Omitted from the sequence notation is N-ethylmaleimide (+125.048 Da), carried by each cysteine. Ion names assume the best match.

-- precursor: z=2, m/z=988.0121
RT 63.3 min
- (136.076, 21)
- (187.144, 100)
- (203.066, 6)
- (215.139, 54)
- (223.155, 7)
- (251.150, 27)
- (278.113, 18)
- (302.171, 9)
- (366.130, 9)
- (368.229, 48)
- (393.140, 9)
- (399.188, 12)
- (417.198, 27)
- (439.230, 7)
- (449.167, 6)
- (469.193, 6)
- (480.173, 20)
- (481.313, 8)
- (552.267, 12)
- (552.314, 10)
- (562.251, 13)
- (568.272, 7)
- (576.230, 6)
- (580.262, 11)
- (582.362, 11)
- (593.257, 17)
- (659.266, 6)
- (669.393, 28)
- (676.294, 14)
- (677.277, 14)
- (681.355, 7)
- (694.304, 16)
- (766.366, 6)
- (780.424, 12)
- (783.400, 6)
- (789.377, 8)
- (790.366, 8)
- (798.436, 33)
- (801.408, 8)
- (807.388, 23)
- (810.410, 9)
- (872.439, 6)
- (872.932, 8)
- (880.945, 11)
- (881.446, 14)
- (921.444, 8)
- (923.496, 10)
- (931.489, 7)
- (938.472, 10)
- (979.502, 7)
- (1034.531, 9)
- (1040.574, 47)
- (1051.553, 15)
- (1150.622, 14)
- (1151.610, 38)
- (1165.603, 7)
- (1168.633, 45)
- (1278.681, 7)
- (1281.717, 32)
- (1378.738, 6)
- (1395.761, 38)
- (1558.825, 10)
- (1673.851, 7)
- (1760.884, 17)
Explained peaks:
368.229: y_3
481.313: y_4
582.362: y_5
669.393: y_6
798.436: y_7
1040.574: y_8
1168.633: y_9
1281.717: y_10
1395.761: y_11
1558.825: y_12
1673.851: y_13
1760.884: y_14
880.945: y_14++
215.139: b_2
302.171: b_3
417.198: b_4
580.262: b_5
694.304: b_6
807.388: b_7
872.932: b_14++
780.424: y_7-H2O
1150.622: y_9-H2O
1151.610: y_9-NH3
1378.738: y_11-NH3
872.439: y_14-NH3++
399.188: b_4-H2O
562.251: b_5-H2O
676.294: b_6-H2O
677.277: b_6-NH3
789.377: b_7-H2O
790.366: b_7-NH3
187.144: a_2
552.267: a_5
979.502: p-NH3++
203.066: int SD
223.155: int LH-CO
251.150: int LH
278.113: int YN
366.130: int SDY
393.140: int DYN
439.230: int STLH
480.173: int SDYN
136.076: imm(Y)
881.446: y_14++ iso1
Peptide call: TLSDYNIQK[GG]ESTLHLV [very high]
Mods: a diglycine remnant of ubiquitin on K9
Precursor mass error: +1.9 ppm
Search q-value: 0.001
Observed mass: 1974.010 Da
Order taken from the database: T1-L2, L15-V16

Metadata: Material from Caenorhabditis elegans was analysed. Worms lysed in urea, trypsin digested, diGly (K-ε-GG) antibody enrichment of Ub-peptides, C18 StageTip cleanup, label-free LC-MS/MS on Q Exactive Plus. The proteins had been digested by trypsin. Fragmentation method: HCD.